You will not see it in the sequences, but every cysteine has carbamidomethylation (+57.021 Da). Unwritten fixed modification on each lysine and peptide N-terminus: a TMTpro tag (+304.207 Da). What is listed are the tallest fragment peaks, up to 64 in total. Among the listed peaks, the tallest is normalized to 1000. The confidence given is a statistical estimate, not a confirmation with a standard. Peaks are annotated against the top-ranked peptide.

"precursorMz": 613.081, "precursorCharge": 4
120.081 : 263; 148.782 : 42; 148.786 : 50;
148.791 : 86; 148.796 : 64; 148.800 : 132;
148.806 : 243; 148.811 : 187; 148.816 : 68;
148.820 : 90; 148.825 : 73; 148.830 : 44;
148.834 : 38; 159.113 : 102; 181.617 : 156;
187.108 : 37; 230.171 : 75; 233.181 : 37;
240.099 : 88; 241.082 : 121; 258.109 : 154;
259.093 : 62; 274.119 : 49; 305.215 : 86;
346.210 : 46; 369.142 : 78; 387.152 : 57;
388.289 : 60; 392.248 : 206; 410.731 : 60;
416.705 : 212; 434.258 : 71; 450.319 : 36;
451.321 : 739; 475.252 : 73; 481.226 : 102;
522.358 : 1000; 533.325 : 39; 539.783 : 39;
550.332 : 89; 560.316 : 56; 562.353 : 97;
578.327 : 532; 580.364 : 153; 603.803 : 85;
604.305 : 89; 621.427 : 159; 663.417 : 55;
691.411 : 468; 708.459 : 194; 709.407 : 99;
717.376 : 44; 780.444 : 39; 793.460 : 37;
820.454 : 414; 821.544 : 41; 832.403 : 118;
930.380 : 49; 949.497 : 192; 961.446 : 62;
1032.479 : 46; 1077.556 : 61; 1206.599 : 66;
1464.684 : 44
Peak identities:
451.321 → y1 +K
522.358 → y2 +A
621.427 → y3 +V
708.459 → y4 +S
821.544 → y5 +L
392.248 → b1 +S
578.327 → b2 +W
691.411 → b3 +I
820.454 → b4 +E
949.497 → b5 +E
1077.556 → b6 +Q
1206.599 → b7 +E
560.316 → b2-H2O
550.332 → a2
663.417 → a3
159.113 → internal SV-CO
187.108 → internal SV
240.099 → internal EQ-H2O
241.082 → internal EE-H2O
258.109 → internal EQ
259.093 → internal EE
369.142 → internal EEQ-H2O
387.152 → internal EEQ
120.081 → imm. F
305.215 → intact tag
Top candidate: SWIEEQEMGSFLSVAK
Confidence: 0.99
Calculated mass: 2448.2856 Da
Bond coverage: 12 of 15
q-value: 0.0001
Precursor neutral mass: 2448.295 Da

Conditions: Sample source (organism): Mus musculus. The study tests whether chronic continuous hypoxia (11% oxygen) prevents neurodegeneration in a mouse Parkinson's disease model made by intrastriatal injection of alpha-synuclein preformed fibrils, with alpha-synuclein monomer as the control. Substantia nigra proteomes and phosphoproteomes from four groups (monomer or fibril injection, each under normoxia or hypoxia) were quantified by TMTpro multiplexing. Sample details: strain: C57BL/6J; material: substantia nigra; extract: phosphopeptide enrichment (Fe-NTA); method: TMTpro multiplex, Orbitrap LC-MS/MS; mixed conditions: alpha-synuclein monomer or preformed fibril injection, normoxia (21% oxygen) or hypoxia (11% oxygen). The proteins were cleaved with trypsin. Spectra were acquired by HCD fragmentation.